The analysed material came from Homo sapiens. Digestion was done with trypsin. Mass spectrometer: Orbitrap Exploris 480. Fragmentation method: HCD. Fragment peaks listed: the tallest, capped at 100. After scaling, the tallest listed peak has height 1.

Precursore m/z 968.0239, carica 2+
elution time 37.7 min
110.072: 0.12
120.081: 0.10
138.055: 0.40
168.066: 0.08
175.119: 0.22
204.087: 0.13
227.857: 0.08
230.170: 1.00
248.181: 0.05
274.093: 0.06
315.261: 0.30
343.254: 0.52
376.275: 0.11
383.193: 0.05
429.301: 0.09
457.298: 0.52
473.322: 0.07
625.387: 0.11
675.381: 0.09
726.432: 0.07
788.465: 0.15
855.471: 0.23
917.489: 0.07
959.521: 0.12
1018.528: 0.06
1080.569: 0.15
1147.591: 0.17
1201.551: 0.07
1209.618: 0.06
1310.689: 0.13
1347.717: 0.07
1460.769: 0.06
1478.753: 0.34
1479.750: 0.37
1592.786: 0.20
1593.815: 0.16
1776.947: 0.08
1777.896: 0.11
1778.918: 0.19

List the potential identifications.
(+229.16)-LNPATEYEISLNSVR, high

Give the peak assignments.
y1 = 175.12 | intact tag = 230.17 | a1 = 315.26 | b1 = 343.25 | a2 = 429.30 | b2 = 457.30 | b4 = 625.39 | y6 = 675.38 | b5 = 726.43 | y7 = 788.47 | b6 = 855.47 | y8 = 917.49 | precursor-17^2 = 959.52 | b7 = 1018.53 | y9 = 1080.57 | b8 = 1147.59 | y10 = 1209.62 | b10 = 1347.72 | b11 = 1460.77 | y13 = 1478.75 | y13 isotope = 1479.75 | y14 = 1592.79

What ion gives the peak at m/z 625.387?
For m/z 625.387, the assignment is b4: the first 4 residues (LNPA), charge 1+.